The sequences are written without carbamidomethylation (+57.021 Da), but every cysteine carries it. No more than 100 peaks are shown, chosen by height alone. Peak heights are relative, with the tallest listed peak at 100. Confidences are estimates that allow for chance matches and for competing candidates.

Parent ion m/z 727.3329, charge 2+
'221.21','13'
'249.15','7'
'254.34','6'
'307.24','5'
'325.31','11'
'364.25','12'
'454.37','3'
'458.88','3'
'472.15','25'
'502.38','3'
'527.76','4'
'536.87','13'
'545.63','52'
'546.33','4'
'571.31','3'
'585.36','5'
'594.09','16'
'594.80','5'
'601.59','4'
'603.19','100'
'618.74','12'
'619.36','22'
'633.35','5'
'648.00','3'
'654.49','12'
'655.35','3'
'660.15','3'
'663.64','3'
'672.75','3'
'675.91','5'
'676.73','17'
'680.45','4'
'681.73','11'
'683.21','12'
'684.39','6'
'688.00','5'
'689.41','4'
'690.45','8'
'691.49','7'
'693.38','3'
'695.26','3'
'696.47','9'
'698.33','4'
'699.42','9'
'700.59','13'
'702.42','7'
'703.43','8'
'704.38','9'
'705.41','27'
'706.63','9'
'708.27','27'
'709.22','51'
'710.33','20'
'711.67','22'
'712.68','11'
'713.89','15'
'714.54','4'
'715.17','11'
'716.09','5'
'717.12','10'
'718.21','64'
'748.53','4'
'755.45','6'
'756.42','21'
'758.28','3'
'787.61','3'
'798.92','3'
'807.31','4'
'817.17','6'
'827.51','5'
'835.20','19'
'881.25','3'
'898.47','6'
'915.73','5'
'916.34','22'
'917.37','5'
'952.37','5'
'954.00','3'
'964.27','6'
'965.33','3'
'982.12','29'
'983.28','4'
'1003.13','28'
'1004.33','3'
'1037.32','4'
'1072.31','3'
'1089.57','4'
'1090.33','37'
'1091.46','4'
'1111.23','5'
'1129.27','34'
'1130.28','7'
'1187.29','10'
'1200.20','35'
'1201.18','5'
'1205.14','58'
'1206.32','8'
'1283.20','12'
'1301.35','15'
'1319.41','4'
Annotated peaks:
| m/z | ion |
|---|---|
| 472.15 | y4 |
| 619.36 | y5 +F |
| 756.42 | y6 +H |
| 916.34 | y7 +C |
| 1003.13 | y8 +S |
| 1090.33 | y9 +S |
| 545.63 | y9++ |
| 1205.14 | y10 +D |
| 603.19 | y10++ |
| 676.73 | y11++ +F |
| 249.15 | b2 +TF |
| 835.20 | b7 |
| 982.12 | b8 +F |
| 1129.27 | b9 +F |
| 1200.20 | b10 +A |
| 1301.35 | b11 +T |
| 1072.31 | y9-H2O |
| 1187.29 | y10-H2O |
| 817.17 | b7-H2O |
| 964.27 | b8-H2O |
| 1111.23 | b9-H2O |
| 718.21 | precursor-H2O++ |
| 917.37 | y7 isotope |
| 965.33 | b8-H2O isotope |
| 983.28 | b8 isotope |
| 1004.33 | y8 isotope |
| 1091.46 | y9 isotope |
| 1130.28 | b9 isotope |
| 1201.18 | b10 isotope |
| 1206.32 | y10 isotope |
Peptide: TFDSSCHFFATK[+6.0201] 99%
Modifications: a heavy SILAC label on K12; Error: +5.0 ppm; Backbone bonds with an ion: 11 of 11; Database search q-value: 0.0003; Source protein: SPARC (Sparc, P07214); Position in protein: 117-128; Protein's organism: Mus musculus; Observed mass: 1452.651 Da; Stretches of unproven order: none

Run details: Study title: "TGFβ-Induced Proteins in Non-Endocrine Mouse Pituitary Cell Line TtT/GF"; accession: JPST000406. Source species: Mus musculus. Recorded for this sample: strain: TtT/GF; material: cultured cells; silac mix: vehicle (light) and SB431542 TGFβ receptor I inhibitor (heavy); fraction: fraction 14. Cleaved with trypsin. Measurements were performed with LTQ Orbitrap as the instrument. Low-resolution MS/MS; allow 0.5 m/z on fragment masses.